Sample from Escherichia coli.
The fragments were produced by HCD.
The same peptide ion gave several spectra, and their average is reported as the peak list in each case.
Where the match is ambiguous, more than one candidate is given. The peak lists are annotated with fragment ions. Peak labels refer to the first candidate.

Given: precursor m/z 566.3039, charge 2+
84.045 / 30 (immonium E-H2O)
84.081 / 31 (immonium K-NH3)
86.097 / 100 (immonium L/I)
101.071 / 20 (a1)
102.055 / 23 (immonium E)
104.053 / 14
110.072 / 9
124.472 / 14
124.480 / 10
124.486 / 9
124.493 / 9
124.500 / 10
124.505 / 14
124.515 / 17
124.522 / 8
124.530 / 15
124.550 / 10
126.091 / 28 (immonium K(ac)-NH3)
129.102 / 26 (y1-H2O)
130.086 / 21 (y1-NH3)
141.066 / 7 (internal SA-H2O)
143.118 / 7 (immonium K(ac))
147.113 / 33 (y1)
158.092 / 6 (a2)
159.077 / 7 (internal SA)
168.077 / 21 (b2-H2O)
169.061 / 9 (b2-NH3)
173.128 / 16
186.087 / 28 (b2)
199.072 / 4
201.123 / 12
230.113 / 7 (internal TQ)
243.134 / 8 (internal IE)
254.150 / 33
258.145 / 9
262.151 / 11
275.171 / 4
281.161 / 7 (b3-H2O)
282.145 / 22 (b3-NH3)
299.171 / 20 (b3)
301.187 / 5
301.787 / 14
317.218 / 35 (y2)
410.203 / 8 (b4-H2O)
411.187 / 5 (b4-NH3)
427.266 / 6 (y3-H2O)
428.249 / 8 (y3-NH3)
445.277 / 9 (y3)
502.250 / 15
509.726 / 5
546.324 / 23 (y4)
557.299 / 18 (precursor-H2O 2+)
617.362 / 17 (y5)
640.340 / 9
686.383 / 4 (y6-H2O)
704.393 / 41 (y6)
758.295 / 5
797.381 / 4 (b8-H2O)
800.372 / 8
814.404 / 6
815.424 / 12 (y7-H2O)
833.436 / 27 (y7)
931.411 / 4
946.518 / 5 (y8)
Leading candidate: QGIESATQK(+42.01)K
Confidence: 99%
Also possible: none close
Elemental formula: C47H82N14O18
Bonds covered: 8 of 9
Stretches of unproven order: Q1-G2